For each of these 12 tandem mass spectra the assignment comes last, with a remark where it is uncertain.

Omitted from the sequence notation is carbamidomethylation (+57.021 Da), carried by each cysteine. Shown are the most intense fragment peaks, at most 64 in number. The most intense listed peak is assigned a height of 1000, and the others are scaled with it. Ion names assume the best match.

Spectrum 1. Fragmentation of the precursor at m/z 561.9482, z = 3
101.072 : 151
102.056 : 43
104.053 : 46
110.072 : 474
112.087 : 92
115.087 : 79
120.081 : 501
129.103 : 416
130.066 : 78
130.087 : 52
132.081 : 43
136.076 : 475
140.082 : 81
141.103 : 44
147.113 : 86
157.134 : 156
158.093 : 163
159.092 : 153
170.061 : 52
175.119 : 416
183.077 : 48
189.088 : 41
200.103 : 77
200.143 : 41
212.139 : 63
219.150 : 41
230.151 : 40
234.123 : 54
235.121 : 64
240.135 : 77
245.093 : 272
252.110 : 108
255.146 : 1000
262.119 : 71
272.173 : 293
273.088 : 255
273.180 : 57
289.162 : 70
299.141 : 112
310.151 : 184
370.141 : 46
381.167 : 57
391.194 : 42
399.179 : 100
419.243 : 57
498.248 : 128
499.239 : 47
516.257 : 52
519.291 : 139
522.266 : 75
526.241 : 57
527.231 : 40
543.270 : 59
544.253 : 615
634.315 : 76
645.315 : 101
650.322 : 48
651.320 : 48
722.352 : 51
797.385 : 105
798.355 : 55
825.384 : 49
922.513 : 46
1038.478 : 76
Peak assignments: 175.119 (y1+), 391.194 (y3+), 519.291 (y4+), 634.315 (y5+), 797.385 (y6+), 252.110 (b2+), 399.179 (b3+), 498.248 (b4+), 645.315 (b5+), 158.093 (y1-NH3+), 381.167 (b3-H2O+), 516.257 (b8-H2O++), 101.072 (Imm-Q), 110.072 (Imm-H), 112.087 (Imm-R-NH3), 120.081 (Imm-F), 136.076 (Imm-Y)
Rank 1: HNFVFLQYDKTDR picked at isotope +1, probability 90%
Stretches of unproven order: H1-N2, L6-Q7, T11-D12

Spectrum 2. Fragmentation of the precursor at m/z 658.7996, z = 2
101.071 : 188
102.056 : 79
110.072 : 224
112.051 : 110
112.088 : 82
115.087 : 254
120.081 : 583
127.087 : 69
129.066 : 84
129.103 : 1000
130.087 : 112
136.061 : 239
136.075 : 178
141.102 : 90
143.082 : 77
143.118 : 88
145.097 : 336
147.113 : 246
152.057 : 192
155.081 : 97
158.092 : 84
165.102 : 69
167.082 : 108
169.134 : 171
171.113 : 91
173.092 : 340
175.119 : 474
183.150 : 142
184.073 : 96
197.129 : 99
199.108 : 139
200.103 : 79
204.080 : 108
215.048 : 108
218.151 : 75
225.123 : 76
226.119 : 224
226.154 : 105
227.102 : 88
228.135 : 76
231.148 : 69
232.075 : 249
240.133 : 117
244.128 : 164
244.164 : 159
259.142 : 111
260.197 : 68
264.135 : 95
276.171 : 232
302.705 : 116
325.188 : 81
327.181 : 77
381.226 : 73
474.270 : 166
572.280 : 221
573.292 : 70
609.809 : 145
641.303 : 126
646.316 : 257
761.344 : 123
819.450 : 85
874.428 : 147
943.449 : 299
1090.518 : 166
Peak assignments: 175.119 (y1+), 474.270 (y4+), 646.316 (y6+), 761.344 (y7+), 874.428 (y8+), 276.171 (b2+), 158.092 (y1-NH3+), 943.449 (y9-H3PO4+), 1090.518 (y10-H3PO4+), 259.142 (b2-NH3+), 609.809 (parent-H3PO4++), 102.056 (Imm-E), 112.088 (Imm-R-NH3), 120.081 (Imm-F)
Rank 1: KFS[Phospho]LDGDEVAR, probability 99%
Stretches of unproven order: K1-F2, G6-D7, E8-A10

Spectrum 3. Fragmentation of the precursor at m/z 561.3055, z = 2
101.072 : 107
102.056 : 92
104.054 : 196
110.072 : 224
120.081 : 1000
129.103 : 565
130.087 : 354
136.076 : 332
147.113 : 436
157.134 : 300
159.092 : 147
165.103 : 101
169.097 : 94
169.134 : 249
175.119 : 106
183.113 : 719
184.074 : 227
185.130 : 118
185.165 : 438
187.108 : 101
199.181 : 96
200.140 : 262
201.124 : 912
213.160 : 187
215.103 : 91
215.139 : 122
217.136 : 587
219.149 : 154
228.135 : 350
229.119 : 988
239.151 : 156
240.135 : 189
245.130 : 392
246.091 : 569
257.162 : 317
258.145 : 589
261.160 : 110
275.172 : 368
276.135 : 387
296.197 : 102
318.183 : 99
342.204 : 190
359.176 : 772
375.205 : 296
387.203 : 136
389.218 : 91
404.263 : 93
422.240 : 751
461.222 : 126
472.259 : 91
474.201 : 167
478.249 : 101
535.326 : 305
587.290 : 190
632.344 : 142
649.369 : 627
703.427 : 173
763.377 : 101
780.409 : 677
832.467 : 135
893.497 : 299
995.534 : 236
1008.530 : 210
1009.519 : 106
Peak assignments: 147.113 (y1+), 275.172 (y2+), 422.240 (y3+), 535.326 (y4+), 649.369 (y5+), 780.409 (y6+), 893.497 (y7+), 1008.530 (y8+), 229.119 (b2+), 342.204 (b3+), 587.290 (b5+), 129.103 (y1-H2O+), 130.087 (y1-NH3+), 257.162 (y2-H2O+), 258.145 (y2-NH3+), 632.344 (y5-NH3+), 763.377 (y6-NH3+), 201.124 (a2+), 200.140 (internal-NL-CO), 228.135 (internal-NL), 246.091 (internal-MN), 261.160 (internal-LF), 276.135 (internal-FQ), 359.176 (internal-IMN), 375.205 (internal-NLF), 389.218 (internal-LFQ), 472.259 (internal-IMNL), 474.201 (internal-DIMN), 101.072 (Imm-Q), 104.054 (Imm-M), 120.081 (Imm-F)
Rank 1: LDIMNLFQK, probability 99%
Stretches of unproven order: none

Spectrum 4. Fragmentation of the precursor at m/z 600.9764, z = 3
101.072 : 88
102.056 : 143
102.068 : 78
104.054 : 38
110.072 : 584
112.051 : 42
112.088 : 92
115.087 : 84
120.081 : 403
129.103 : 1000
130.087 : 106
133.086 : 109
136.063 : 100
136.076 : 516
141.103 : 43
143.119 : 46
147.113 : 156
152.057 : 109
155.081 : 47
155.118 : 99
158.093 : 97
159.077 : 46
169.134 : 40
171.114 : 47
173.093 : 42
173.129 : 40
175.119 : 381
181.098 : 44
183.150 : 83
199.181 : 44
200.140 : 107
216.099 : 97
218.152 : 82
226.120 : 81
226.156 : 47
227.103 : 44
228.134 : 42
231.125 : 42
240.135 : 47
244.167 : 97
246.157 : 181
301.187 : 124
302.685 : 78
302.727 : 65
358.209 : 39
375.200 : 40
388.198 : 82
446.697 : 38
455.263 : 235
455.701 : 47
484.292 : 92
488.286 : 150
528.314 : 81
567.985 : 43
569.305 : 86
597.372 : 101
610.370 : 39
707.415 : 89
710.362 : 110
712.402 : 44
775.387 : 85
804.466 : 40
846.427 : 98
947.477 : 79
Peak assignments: 175.119 (y1+), 246.157 (y2+), 375.200 (y3+), 488.286 (y4+), 301.187 (y5++), 158.093 (y1-NH3+), 712.402 (y6-NH3+), 240.135 (b2-H2O+), 101.072 (Imm-Q), 102.056 (Imm-E), 112.088 (Imm-R-NH3), 120.081 (Imm-F), 136.076 (Imm-Y)
Rank 1: KEFIFDEYQILEAR, probability 90%
Stretches of unproven order: K1-Q9

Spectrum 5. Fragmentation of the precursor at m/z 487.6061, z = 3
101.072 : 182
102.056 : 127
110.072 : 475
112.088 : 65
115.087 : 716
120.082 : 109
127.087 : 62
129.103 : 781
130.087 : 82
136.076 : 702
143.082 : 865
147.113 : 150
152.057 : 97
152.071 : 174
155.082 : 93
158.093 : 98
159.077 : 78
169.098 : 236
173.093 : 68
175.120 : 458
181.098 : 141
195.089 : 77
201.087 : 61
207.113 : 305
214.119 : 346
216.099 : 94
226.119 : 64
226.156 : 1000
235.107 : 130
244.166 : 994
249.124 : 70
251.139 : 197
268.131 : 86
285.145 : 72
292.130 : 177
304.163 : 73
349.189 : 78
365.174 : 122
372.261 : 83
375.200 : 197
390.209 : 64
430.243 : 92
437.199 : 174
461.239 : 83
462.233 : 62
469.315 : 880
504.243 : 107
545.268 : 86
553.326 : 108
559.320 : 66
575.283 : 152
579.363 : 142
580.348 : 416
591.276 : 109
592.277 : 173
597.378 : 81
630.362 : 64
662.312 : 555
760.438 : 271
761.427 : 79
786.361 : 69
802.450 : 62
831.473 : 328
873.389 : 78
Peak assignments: 147.113 (y1+), 461.239 (y5+), 559.320 (y11++), 129.103 (y1-H2O+), 130.087 (y1-NH3+), 101.072 (Imm-Q)
Rank 1: KSQLTSVQKDAAGK, probability 60%

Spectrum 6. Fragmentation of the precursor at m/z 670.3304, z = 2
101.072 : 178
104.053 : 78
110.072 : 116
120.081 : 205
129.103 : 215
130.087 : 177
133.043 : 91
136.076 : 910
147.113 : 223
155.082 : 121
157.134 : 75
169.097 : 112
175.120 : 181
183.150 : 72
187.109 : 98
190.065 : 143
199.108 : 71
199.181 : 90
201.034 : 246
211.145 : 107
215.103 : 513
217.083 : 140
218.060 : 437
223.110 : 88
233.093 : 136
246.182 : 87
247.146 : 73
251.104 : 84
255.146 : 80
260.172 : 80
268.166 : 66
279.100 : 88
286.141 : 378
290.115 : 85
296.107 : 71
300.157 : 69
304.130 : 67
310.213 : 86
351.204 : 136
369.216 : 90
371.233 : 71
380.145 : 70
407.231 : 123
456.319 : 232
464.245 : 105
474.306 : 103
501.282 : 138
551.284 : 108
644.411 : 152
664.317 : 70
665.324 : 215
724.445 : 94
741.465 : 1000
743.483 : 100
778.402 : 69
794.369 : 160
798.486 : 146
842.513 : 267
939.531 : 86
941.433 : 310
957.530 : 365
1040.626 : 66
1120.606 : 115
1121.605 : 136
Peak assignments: 147.113 (y1+), 407.231 (y3+), 464.245 (y4+), 551.284 (y5+), 665.324 (y6+), 794.369 (y7+), 941.433 (y8+), 215.103 (b2+), 286.141 (b3+), 129.103 (y1-H2O+), 130.087 (y1-NH3+), 187.109 (a2+), 300.157 (internal-DAL), 120.081 (Imm-F), 136.076 (Imm-Y)
Rank 1: VDALFENSGPYK, probability 99%
Stretches of unproven order: V1-D2, P10-Y11

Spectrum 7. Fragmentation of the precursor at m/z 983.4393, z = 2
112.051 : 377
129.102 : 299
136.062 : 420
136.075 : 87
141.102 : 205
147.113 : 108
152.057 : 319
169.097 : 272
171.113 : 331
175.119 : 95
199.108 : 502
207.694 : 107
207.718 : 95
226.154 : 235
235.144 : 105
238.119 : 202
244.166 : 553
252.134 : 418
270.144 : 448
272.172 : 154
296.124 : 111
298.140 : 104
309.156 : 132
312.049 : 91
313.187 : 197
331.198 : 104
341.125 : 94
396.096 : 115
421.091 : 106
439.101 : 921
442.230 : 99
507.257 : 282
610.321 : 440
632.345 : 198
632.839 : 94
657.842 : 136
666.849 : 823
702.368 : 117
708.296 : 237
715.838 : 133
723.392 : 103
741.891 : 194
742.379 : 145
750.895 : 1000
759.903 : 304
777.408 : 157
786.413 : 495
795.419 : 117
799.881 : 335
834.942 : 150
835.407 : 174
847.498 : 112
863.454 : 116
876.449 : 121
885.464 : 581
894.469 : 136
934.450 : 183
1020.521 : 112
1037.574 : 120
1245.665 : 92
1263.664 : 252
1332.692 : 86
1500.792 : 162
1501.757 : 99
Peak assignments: 147.113 (y1+), 244.166 (y2+), 708.296 (y6+), 199.108 (b2+), 270.144 (b3+), 129.102 (y1-H2O+), 226.154 (y2-H2O+), 313.187 (y3-H3PO4+), 442.230 (y4-H3PO4+), 610.321 (y6-H3PO4+), 1037.574 (y10-H3PO4+), 1263.664 (y12-H3PO4+), 632.345 (y12-H3PO4++), 715.838 (y13-H3PO4++), 799.881 (y15-H3PO4++), 835.407 (y16-H3PO4++), 252.134 (b3-H2O+), 507.257 (b6-H3PO4+), 171.113 (a2+), 934.450 (parent-H3PO4++), 298.140 (internal-PEA)
Rank 1: TPAPAS[Phospho]PEASRIPAES[Phospho]PK, probability 99%
Stretches of unproven order: T1-P2, P4-I12, P13-S16

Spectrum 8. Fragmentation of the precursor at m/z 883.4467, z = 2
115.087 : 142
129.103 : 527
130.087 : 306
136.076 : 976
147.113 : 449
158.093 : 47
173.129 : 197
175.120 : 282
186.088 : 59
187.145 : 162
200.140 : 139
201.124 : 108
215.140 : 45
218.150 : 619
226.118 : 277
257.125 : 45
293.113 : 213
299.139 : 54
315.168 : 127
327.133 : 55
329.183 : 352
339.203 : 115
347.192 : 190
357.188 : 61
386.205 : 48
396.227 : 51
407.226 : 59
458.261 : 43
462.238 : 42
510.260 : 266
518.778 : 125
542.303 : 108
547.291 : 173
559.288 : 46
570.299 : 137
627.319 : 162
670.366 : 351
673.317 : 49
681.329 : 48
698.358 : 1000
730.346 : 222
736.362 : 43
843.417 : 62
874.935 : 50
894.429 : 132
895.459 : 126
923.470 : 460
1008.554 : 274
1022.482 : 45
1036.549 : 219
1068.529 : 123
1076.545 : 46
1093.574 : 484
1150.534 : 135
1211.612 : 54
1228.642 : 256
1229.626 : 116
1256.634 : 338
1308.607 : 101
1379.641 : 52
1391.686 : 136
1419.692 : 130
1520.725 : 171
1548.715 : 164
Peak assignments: 147.113 (y1+), 218.150 (y2+), 347.192 (y3+), 510.260 (y4+), 673.317 (y5+), 730.346 (y6+), 843.417 (y7+), 1068.529 (y9+), 357.188 (b3+), 570.299 (b5+), 627.319 (b6+), 698.358 (b7+), 923.470 (b9+), 462.238 (b9++), 1036.549 (b10+), 518.778 (b10++), 1093.574 (b11+), 547.291 (b11++), 1256.634 (b12+), 1419.692 (b13+), 129.103 (y1-H2O+), 130.087 (y1-NH3+), 200.140 (y2-H2O+), 201.124 (y2-NH3+), 329.183 (y3-H2O+), 1391.686 (y13-H2O+), 1520.725 (y14-H2O+), 681.329 (b7-NH3+), 1076.545 (b11-NH3+), 542.303 (a5+), 670.366 (a7+), 1008.554 (a10+), 1228.642 (a12+), 874.935 (parent-NH3++), 226.118 (internal-PQ), 293.113 (internal-YE), 299.139 (internal-YY-CO), 327.133 (internal-YY), 339.203 (internal-PQL), 396.227 (internal-PQLG), 559.288 (internal-PQLGY), 136.076 (Imm-Y)
Rank 1: RAENVGAPQLGYYEAK, probability 99%
Stretches of unproven order: R1-E3, N4-V5, P8-Q9

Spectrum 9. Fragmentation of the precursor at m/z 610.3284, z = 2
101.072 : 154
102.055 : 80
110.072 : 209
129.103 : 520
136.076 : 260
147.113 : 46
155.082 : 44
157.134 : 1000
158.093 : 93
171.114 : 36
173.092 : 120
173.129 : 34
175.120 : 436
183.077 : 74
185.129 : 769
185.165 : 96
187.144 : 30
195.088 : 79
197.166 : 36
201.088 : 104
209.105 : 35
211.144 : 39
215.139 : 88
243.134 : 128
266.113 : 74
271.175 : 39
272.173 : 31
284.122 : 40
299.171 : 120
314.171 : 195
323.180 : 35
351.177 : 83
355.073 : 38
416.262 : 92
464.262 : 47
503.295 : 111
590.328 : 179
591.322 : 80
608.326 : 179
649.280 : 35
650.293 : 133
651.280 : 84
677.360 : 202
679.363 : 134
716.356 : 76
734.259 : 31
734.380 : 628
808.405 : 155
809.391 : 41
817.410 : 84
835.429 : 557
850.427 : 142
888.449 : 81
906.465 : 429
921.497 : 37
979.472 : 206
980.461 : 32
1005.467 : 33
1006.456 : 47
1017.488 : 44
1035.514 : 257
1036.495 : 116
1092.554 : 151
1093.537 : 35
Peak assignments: 175.120 (y1+), 608.326 (y5+), 679.363 (y6+), 808.405 (y7+), 921.497 (y8+), 171.114 (b2+), 299.171 (b3+), 158.093 (y1-NH3+), 271.175 (a3+), 101.072 (Imm-Q), 102.055 (Imm-E), 110.072 (Imm-H)
Rank 1: LGQIEAPHQAR, probability 90%
Stretches of unproven order: L1-G2, P7-A10

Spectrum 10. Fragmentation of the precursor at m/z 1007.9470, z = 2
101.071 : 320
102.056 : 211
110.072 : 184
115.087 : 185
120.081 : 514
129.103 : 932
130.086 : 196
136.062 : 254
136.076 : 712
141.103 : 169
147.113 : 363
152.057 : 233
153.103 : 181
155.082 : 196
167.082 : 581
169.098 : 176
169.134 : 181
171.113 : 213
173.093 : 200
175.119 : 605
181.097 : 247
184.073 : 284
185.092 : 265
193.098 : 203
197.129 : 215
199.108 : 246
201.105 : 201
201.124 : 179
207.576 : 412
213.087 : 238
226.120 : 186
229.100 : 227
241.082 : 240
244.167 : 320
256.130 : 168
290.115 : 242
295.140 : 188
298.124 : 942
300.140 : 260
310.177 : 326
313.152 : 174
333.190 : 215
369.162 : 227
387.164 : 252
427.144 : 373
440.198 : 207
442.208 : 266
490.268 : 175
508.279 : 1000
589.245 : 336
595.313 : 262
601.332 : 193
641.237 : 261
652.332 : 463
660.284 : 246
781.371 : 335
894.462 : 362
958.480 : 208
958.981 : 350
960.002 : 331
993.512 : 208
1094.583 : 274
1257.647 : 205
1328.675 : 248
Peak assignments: 147.113 (y1+), 310.177 (y2+), 508.279 (y4+), 595.313 (y5+), 652.332 (y6+), 781.371 (y7+), 894.462 (y8+), 993.512 (y9+), 1094.583 (y10+), 1257.647 (y11+), 1328.675 (y12+), 129.103 (y1-H2O+), 130.086 (y1-NH3+), 490.268 (y4-H2O+), 290.115 (b3-H3PO4+), 387.164 (b4-H3PO4+), 589.245 (b6-H3PO4+), 660.284 (b7-H3PO4+), 193.098 (a2+), 300.140 (internal-PMA), 102.056 (Imm-E), 136.076 (Imm-Y)
Rank 1: GYS[Phospho]PMAAYTVIEGSPTYK, probability 99%
Stretches of unproven order: G1-A6, P15-T16

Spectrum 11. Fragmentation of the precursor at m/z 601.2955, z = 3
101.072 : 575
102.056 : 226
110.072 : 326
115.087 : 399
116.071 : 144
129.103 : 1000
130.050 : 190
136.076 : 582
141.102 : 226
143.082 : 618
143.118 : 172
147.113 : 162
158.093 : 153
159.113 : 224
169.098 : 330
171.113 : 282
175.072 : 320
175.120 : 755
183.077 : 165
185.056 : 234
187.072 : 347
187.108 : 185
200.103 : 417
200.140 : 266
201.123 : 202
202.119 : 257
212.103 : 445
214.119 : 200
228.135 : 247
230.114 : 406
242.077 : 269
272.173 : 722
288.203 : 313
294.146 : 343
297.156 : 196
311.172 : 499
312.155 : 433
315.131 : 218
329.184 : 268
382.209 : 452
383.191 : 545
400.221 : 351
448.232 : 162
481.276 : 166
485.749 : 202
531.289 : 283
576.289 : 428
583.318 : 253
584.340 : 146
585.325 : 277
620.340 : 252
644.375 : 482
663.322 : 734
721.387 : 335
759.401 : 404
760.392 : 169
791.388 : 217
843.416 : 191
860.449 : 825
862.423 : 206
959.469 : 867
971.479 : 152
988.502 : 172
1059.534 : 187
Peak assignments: 175.120 (y1+), 448.232 (y3+), 576.289 (y5+), 663.322 (y6+), 791.388 (y7+), 862.423 (y8+), 959.469 (y9+), 843.416 (b8+), 158.093 (y1-NH3+), 185.056 (b2-H2O+), 242.077 (b3-H2O+), 175.072 (a2+), 297.156 (internal-PAQ), 315.131 (internal-GEQ), 101.072 (Imm-Q), 102.056 (Imm-E)
Rank 1: DSGEQVKVPAQSGASWR, probability 90%
Stretches of unproven order: D1-V8, G13-A14, S15-W16

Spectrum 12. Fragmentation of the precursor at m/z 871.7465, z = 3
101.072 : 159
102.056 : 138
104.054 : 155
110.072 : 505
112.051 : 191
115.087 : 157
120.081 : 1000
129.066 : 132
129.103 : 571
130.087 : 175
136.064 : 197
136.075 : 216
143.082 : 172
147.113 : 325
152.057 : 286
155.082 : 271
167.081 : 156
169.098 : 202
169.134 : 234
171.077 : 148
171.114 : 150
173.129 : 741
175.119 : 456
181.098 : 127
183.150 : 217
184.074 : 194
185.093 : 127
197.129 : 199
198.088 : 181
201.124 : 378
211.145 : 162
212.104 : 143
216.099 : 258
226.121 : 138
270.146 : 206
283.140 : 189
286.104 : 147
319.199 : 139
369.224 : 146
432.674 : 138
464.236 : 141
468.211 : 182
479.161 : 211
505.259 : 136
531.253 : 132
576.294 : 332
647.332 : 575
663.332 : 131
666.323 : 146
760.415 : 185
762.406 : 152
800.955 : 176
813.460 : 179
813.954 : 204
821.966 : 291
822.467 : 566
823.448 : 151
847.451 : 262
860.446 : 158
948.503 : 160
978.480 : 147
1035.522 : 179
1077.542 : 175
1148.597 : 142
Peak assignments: 147.113 (y1+), 319.199 (y3+), 576.294 (y6+), 663.332 (y7+), 762.406 (y8+), 978.480 (y10+), 1077.542 (y11+), 201.124 (b2+), 129.103 (y1-H2O+), 130.087 (y1-NH3+), 270.146 (b3-H2O+), 173.129 (a2+), 198.088 (internal-SGA-H2O), 216.099 (internal-SGA), 102.056 (Imm-E), 110.072 (Imm-H)
Rank 1: SLSSELSSALGSHT[Phospho]VVTDVSGAETAK, probability 20% or SLSSELS[Phospho]SALGSHTVVTDVSGAETAK, probability 15% or SLSSELSSALGS[Phospho]HTVVTDVSGAETAK, probability 15% or SLS[Phospho]SELSSALGSHTVVTDVSGAETAK, probability 15%
The peaks do not settle the modification site.

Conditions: The biological source of the sample is Neurospora crassa. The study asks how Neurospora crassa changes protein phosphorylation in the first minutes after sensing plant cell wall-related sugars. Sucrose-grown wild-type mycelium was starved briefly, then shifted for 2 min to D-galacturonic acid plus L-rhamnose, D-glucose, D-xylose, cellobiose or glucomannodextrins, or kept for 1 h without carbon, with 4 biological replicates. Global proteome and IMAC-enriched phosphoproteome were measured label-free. Digested with trypsin. Instrument | Q Exactive.